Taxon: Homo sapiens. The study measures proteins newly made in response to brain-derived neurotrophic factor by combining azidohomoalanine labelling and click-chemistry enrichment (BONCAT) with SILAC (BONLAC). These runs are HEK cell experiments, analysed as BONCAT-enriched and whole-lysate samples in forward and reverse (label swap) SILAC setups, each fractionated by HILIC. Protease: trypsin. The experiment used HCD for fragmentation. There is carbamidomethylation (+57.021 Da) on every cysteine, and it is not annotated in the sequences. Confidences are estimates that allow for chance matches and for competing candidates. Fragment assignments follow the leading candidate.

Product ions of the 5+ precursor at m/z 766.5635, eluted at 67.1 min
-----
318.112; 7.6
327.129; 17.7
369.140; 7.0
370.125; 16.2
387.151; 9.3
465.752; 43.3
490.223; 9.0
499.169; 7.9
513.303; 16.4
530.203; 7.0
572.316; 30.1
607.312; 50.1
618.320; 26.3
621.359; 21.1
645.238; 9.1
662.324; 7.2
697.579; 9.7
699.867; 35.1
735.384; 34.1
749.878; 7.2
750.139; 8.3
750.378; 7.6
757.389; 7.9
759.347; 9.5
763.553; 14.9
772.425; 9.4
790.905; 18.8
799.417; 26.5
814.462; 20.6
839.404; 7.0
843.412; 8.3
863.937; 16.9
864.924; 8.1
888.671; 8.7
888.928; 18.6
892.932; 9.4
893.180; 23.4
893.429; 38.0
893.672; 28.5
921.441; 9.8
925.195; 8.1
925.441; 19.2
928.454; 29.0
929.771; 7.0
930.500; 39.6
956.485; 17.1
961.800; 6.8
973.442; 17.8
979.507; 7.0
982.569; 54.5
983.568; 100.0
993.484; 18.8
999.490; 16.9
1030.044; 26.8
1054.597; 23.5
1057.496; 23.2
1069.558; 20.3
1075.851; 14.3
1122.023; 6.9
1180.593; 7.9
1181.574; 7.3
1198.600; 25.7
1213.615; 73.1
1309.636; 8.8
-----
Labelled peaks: 490.22 = y4 | 618.32 = y5 +K | 930.50 = y8 +PSK | 465.75 = y8^2 | 1213.62 = y11 +PGE | 607.31 = y11^2 | 699.87 = y13^2 +GK | 735.38 = y14^2 +A | 799.42 = y15^2 +Q | 863.94 = y16^2 +E | 928.45 = y17^2 +E | 662.32 = y18^3 +E | 1057.50 = y19^2 +E | 1122.02 = y20^2 +E | 318.11 = b3 +MEG | 790.91 = y15-17^2 | 369.14 = internal EQE-18 | 387.15 = internal EQE
First choice: MEGGTENDLRILEQEEEEEQAGKPGEPSKKEEGR
Chance of being right: 90%
PTMs: none
Molecular formula: C156H254N46O64S
Calculated monoisotopic mass: 3827.7756 Da
Mass error: +1.4 ppm
Bond coverage: 13 of 33
Source protein: Serrate RNA effector molecule homolog (SRRT, Q9BXP5)
Location: 257-290
Organism: Homo sapiens
Neutral mass: 3827.781 Da
Order not shown by the fragments: M1-G3, G4-Q14, G22-K23, P24-E26, P27-K29, E31-R34